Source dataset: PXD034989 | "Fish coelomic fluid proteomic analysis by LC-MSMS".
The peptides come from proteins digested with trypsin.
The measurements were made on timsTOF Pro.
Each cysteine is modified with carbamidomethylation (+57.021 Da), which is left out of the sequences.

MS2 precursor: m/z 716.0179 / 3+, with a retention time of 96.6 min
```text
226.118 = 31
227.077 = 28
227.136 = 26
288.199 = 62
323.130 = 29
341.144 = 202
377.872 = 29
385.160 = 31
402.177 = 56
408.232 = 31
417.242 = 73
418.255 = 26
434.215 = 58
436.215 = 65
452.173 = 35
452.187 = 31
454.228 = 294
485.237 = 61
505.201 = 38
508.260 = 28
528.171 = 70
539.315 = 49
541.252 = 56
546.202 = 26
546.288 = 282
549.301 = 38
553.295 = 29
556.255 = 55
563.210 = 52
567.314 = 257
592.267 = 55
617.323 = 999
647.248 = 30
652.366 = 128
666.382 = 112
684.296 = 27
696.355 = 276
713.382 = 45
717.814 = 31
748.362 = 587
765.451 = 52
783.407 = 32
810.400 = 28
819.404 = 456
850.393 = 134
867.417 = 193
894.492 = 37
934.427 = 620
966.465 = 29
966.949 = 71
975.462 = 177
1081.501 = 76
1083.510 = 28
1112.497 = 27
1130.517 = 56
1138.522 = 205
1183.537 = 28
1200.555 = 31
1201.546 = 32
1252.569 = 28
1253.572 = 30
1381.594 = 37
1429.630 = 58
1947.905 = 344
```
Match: VVPGADLIENGFDAMAEELR - 99%
Mods: none
Elemental formula: C93H148N24O32S
Monoisotopic mass: 2145.0412 Da
Backbone bonds with an ion: 13 of 19
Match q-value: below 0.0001
From protein: Complement component C6 (CO6, C0H9G0)
Protein positions: 186-205
Order not fixed by the main ion series: P3-L7, L19-R20
Fragment ions: internal PGA 226.118 | y2 288.199 | internal PGAD 341.144 | y3 417.242 | internal PGADL 454.228 | y9^2+ 541.252 | y4 546.288 | internal PGADLI 567.314 | y5 617.323 | b7 652.366 | y6 748.362 | b8 765.451 | y7 819.404 | b9 894.492 | y8 934.427 | y9 1081.501 | y10 1138.522 | y11 1252.569 | y11 M+1 1253.572 | y12 1381.594 | y18 1947.905